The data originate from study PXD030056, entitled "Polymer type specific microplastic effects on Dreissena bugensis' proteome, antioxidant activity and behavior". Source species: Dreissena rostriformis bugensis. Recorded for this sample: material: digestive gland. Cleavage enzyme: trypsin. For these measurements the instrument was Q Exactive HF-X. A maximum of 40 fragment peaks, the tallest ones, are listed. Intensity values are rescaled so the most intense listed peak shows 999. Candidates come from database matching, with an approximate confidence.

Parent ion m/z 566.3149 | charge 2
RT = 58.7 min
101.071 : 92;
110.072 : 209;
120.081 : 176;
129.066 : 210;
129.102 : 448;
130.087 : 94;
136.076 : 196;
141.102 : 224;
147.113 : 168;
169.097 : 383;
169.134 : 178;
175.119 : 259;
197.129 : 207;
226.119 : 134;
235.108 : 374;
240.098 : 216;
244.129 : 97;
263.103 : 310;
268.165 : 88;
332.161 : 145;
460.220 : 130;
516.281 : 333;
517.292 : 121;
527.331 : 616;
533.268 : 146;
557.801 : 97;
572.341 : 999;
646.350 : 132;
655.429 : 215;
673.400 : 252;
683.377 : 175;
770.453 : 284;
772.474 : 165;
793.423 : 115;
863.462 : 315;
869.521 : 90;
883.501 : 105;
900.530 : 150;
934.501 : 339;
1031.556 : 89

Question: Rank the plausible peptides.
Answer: DFVDKPVVGR
Confidence: very likely

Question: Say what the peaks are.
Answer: 120.081 -> F immonium, 175.119 -> y1, 235.108 -> a2, 263.103 -> b2, 527.331 -> y5, 557.801 -> p-NH3^2+, 655.429 -> y6, 770.453 -> y7, 869.521 -> y8

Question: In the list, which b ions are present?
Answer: b2.